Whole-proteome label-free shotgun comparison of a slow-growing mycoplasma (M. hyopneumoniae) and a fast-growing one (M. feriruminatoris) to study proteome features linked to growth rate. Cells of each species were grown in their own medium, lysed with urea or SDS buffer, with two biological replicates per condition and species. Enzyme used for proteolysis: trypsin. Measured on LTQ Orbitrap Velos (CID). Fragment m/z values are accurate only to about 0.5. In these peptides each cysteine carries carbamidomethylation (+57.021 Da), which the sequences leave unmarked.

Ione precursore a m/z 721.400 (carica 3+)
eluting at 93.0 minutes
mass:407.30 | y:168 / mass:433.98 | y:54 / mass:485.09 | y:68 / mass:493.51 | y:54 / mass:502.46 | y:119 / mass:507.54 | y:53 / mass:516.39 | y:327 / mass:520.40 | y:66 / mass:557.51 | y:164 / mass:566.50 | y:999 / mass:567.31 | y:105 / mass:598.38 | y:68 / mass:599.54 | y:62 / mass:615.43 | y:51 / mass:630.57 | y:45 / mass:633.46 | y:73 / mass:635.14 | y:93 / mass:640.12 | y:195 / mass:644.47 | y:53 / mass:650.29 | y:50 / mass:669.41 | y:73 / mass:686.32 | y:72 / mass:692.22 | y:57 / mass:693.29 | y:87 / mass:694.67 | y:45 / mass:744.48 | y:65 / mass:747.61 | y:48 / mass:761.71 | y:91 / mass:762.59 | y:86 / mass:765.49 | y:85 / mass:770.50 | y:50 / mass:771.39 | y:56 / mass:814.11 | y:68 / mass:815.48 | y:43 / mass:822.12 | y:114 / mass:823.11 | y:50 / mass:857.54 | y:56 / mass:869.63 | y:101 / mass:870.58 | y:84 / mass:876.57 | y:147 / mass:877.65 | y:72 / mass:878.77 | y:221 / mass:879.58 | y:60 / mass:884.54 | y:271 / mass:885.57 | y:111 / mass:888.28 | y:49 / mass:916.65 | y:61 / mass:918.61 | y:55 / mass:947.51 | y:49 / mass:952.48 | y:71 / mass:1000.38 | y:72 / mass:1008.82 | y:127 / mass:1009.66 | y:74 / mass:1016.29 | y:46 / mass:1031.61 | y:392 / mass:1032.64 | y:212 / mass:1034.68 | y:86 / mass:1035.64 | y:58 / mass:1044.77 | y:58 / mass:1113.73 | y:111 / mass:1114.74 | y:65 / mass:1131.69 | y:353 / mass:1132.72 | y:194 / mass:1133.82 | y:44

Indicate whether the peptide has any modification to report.
No modifications to list.

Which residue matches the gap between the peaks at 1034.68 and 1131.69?
The difference is 97.01, which corresponds to proline (P), residue mass 97.05.

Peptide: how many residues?
The peptide has 19 residues.

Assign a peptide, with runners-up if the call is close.
KLNEIATNFPSADQIIFLK
Certainty: firm

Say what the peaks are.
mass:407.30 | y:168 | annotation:y3 / mass:433.98 | y:54 | annotation:unknown / mass:485.09 | y:68 | annotation:unknown / mass:493.51 | y:54 | annotation:unknown / mass:502.46 | y:119 | annotation:y4-H2O / mass:507.54 | y:53 | annotation:unknown / mass:516.39 | y:327 | annotation:b9++ / mass:520.40 | y:66 | annotation:y4 / mass:557.51 | y:164 | annotation:y10-H2O++ / mass:566.50 | y:999 | annotation:y10++ / mass:567.31 | y:105 | annotation:unknown / mass:598.38 | y:68 | annotation:b5 / mass:599.54 | y:62 | annotation:unknown / mass:615.43 | y:51 | annotation:y5-H2O / mass:630.57 | y:45 | annotation:unknown / mass:633.46 | y:73 | annotation:y5 / mass:635.14 | y:93 | annotation:unknown / mass:640.12 | y:195 | annotation:y11++ / mass:644.47 | y:53 | annotation:unknown / mass:650.29 | y:50 | annotation:unknown / mass:669.41 | y:73 | annotation:b6 / mass:686.32 | y:72 | annotation:unknown / mass:692.22 | y:57 | annotation:unknown / mass:693.29 | y:87 | annotation:unknown / mass:694.67 | y:45 | annotation:unknown / mass:744.48 | y:65 | annotation:y6-NH3 / mass:747.61 | y:48 | annotation:y13++ / mass:761.71 | y:91 | annotation:unknown / mass:762.59 | y:86 | annotation:unknown / mass:765.49 | y:85 | annotation:b14++ / mass:770.50 | y:50 | annotation:b7 / mass:771.39 | y:56 | annotation:unknown / mass:814.11 | y:68 | annotation:unknown / mass:815.48 | y:43 | annotation:unknown / mass:822.12 | y:114 | annotation:b15++ / mass:823.11 | y:50 | annotation:unknown / mass:857.54 | y:56 | annotation:unknown / mass:869.63 | y:101 | annotation:b16-H2O++ / mass:870.58 | y:84 | annotation:unknown / mass:876.57 | y:147 | annotation:y7 / mass:877.65 | y:72 | annotation:y7 iso1 / mass:878.77 | y:221 | annotation:b16++ / mass:879.58 | y:60 | annotation:unknown / mass:884.54 | y:271 | annotation:b8 / mass:885.57 | y:111 | annotation:b8 iso1 / mass:888.28 | y:49 | annotation:unknown / mass:916.65 | y:61 | annotation:unknown / mass:918.61 | y:55 | annotation:unknown / mass:947.51 | y:49 | annotation:y8 / mass:952.48 | y:71 | annotation:unknown / mass:1000.38 | y:72 | annotation:unknown / mass:1008.82 | y:127 | annotation:b18++ or y18-H2O++ / mass:1009.66 | y:74 | annotation:unknown / mass:1016.29 | y:46 | annotation:unknown / mass:1031.61 | y:392 | annotation:b9 / mass:1032.64 | y:212 | annotation:b9 iso1 / mass:1034.68 | y:86 | annotation:y9 / mass:1035.64 | y:58 | annotation:y9 iso1 / mass:1044.77 | y:58 | annotation:unknown / mass:1113.73 | y:111 | annotation:unknown / mass:1114.74 | y:65 | annotation:unknown / mass:1131.69 | y:353 | annotation:y10 / mass:1132.72 | y:194 | annotation:y10 iso1 / mass:1133.82 | y:44 | annotation:unknown